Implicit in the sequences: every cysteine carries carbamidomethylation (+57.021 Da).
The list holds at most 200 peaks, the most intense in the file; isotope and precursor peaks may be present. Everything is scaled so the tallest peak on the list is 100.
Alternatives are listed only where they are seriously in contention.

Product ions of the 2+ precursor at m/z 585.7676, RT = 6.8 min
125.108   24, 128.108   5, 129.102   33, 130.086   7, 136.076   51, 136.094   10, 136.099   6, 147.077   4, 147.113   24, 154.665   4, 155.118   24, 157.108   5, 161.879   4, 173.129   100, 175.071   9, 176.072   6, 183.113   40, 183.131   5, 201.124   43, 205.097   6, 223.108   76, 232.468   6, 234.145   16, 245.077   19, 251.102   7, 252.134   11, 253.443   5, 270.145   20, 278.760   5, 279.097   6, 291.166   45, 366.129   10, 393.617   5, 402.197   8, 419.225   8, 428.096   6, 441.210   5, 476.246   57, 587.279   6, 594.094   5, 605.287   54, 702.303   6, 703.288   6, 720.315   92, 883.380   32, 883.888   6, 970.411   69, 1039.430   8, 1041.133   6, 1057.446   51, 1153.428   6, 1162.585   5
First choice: LSSYDEGQGSK
Est. probability: 0.99
Modified residues: none
Chemical formula: C48H75N13O21
Precursor mass error: +0.5 ppm
Matched intensity: 84%
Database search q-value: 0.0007
Source protein: HIG1 domain family member 1A, mitochondrial (Higd1a, Q9JLR9)
Taxon: Mus musculus
Observed mass: 1169.521 Da
Termini: one end was not made by the enzyme
Matched peaks: 173.129 [a2]; 720.315 [y7]; 223.108 [internal SY-CO]; 970.411 [y9]; 476.246 [y5]; 605.287 [y6]; 1057.446 [y10]; 136.076 [imm. Y]; 291.166 [y3]; 201.124 [b2]; 183.113 [b2-H2O]; 129.102 [y1-H2O]; 883.380 [y8]; 147.113 [y1]; 270.145 [b3-H2O]; 245.077 [internal DE]; 234.145 [y2]; 366.129 [internal SYD]; 175.071 [internal SS]; 419.225 [y4]; 402.197 [y4-NH3]; 1039.430 [y10-H2O]; 251.102 [internal SY]; 130.086 [y1-NH3]; 702.303 [y7-H2O]; 279.097 [internal YD]; 703.288 [y7-NH3]; 147.077 [internal SS-CO]

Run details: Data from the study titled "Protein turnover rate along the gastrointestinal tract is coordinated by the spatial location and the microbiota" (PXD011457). Taxon: Mus musculus. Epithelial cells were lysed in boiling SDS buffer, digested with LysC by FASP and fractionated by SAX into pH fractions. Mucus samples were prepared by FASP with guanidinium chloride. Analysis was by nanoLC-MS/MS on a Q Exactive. Sample details: fraction: SAX fraction pH 3. Dissociation method: HCD.